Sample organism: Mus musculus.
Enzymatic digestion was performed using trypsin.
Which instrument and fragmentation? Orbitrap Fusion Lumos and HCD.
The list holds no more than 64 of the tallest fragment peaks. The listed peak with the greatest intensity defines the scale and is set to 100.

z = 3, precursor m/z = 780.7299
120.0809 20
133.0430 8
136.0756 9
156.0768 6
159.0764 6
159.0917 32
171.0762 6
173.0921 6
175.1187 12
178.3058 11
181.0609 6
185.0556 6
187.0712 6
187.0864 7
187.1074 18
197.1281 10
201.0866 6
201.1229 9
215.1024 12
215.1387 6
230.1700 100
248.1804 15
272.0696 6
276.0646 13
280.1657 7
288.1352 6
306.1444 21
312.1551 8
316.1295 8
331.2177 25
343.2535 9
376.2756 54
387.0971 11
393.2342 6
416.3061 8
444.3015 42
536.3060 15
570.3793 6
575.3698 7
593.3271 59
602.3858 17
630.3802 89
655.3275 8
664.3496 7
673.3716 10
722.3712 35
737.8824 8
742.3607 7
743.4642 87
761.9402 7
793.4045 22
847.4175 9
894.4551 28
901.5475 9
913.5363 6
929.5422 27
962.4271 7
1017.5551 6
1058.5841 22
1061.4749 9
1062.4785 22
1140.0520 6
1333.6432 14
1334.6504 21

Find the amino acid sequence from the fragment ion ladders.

The precursor appears at m/z 780.7299 with charge 3+; its neutral mass is 2339.168 Da.

With water plus a proton (19.018) as the starting point, the y ladder from the C-terminus reads:
y1 376.2756: +357.2578 = K(+229.16)
y2 536.3060: +160.0304 = C(+57.02)
y3 593.3271: +57.0211 = G
y4 722.3712: +129.0441 = E
y5 793.4045: +71.0333 = A
y6 894.4551: +101.0506 = T
Delta mass, final y ion to intact peptide (MH+): 1445.72 = an unread stretch

The b series goes from the N-terminus, and its starting value is a proton (1.007):
b1 331.2177: +330.2104 = T with the terminal +229.16
b2 444.3015: +113.0838 = L/I
b3 630.3802: +186.0787 = W
b4 743.4642: +113.0840 = L/I
b5 929.5422: +186.0780 = W
b6 1058.5841: +129.0419 = E
b8 1333.6432: +275.0591 = possibly C(+57.02) + D

Given the precursor mass, the b ion at 1333.6432 and the y ion at 894.4551 break bonds that are 113.08 apart: L/I

Putting the steps together: (tmt)-TLWLWE(275.0591 Da)LTAEGC(cam)K(tmt). This is not a full sequence. L stands for leucine or isoleucine, which have the same mass.

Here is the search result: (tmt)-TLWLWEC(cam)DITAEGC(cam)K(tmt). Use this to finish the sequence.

C(cam)D weighs 275.058, for the gap of 275.0591.
Its calculated mass is 2339.170 Da, and the precursor gives 2339.168.

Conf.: almost certain
Peak annotations: 230.1700 (tag ion) | 630.3802 (b3) | 743.4642 (b4) | 593.3271 (y3) | 376.2756 (y1) | 444.3015 (b2) | 722.3712 (y4) | 159.0917 (W immonium) | 894.4551 (y6) | 929.5422 (b5) | 331.2177 (b1) | 1058.5841 (b6) | 793.4045 (y5) | 1334.6504 (b8 13C) | 602.3858 (a3) | 536.3060 (y2) | 1333.6432 (b8) | 276.0646 (int. C(cam)D) | 197.1281 (int. IT-H2O) | 901.5475 (a5) | 416.3061 (a2) | 133.0430 (C(cam) immonium) | 316.1295 (int. WE) | 201.0866 (int. AE) | 215.1387 (int. IT) | 187.0712 (int. EG) | 173.0921 (int. TA) | 288.1352 (int. WE-CO) | 159.0764 (int. EG-CO)